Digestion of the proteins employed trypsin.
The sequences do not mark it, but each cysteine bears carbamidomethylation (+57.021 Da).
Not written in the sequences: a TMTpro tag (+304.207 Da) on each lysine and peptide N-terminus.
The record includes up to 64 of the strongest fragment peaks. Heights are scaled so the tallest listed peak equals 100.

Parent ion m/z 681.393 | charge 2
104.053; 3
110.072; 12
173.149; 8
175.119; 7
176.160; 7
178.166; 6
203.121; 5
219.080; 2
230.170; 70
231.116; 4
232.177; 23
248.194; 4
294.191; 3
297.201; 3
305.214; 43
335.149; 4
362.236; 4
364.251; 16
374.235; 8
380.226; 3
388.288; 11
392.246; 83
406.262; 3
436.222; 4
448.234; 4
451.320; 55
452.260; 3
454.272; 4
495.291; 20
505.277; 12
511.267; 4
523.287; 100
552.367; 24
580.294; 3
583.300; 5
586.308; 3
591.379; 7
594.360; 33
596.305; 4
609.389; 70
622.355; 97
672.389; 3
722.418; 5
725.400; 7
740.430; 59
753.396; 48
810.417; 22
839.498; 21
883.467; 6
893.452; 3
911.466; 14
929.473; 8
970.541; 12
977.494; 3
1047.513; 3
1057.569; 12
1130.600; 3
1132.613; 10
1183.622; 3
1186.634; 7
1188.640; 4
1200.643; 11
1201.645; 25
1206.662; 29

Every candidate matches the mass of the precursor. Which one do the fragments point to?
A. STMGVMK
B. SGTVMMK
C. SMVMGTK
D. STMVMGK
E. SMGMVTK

Answer: C

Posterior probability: 99%
Peak annotations:
451.320,y1
552.367,y2
609.389,y3
740.430,y4
839.498,y5
970.541,y6
392.246,b1
523.287,b2
622.355,b3
753.396,b4
810.417,b5
911.466,b6
591.379,y3-H2O
722.418,y4-H2O
505.277,b2-H2O
893.452,b6-H2O
364.251,a1
495.291,a2
594.360,a3
725.400,a4
883.467,a6
672.389,p-H2O²⁺
203.121,int MV-CO
231.116,int MV
104.053,immonium M
305.214,intact tag